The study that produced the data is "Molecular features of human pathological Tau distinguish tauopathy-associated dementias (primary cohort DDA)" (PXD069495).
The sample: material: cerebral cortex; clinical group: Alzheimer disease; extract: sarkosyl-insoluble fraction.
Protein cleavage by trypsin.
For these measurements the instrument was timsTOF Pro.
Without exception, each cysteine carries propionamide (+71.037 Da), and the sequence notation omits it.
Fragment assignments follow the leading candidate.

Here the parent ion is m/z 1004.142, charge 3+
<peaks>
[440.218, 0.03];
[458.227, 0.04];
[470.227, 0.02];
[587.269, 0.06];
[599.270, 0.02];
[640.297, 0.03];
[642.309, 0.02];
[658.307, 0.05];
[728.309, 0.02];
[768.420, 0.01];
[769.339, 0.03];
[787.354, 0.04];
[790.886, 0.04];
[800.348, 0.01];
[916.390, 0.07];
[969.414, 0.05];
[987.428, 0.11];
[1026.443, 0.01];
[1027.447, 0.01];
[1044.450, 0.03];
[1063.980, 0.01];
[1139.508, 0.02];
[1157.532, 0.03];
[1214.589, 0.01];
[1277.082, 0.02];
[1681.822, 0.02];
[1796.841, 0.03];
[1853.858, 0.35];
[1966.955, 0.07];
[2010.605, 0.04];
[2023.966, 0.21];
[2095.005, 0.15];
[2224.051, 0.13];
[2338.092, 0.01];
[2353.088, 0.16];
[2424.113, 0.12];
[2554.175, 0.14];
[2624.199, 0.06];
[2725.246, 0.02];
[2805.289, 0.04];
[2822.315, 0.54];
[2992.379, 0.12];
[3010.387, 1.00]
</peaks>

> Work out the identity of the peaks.
768.42 -> y7+ | 642.31 -> y12++ | 790.89 -> y15++ | 1681.82 -> y16+ | 1796.84 -> y17+ | 1853.86 -> y18+ | 1966.96 -> y19+ | 2023.97 -> y20+ | 2095.01 -> y21+ | 2224.05 -> y22+ | 2353.09 -> y23+ | 2424.11 -> y24+ | 1277.08 -> y25++ | 2624.20 -> y26+ | 2725.25 -> y27+ | 2822.32 -> y28+ | 458.23 -> b5+ | 587.27 -> b6+ | 658.31 -> b7+ | 787.35 -> b8+ | 916.39 -> b9+ | 987.43 -> b10+ | 1044.45 -> b11+ | 1157.53 -> b12+ | 2805.29 -> y28-NH3+ | 440.22 -> b5-H2O+ | 640.30 -> b7-H2O+ | 769.34 -> b8-H2O+ | 969.41 -> b10-H2O+ | 1026.44 -> b11-H2O+ | 1139.51 -> b12-H2O+ | 3010.39 -> parent+ | 470.23 -> PTAEA internal | 599.27 -> PTAEAE internal | 1027.45 -> b11-H2O+ isotope

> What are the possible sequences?
STPTAEAEEAGIGDTPSLEDEAAGHVTQAR
Confidence: near certain, 99%
Other possibilities: -

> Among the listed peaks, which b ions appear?
b5, b6, b7, b8, b9, b10, b11 and b12.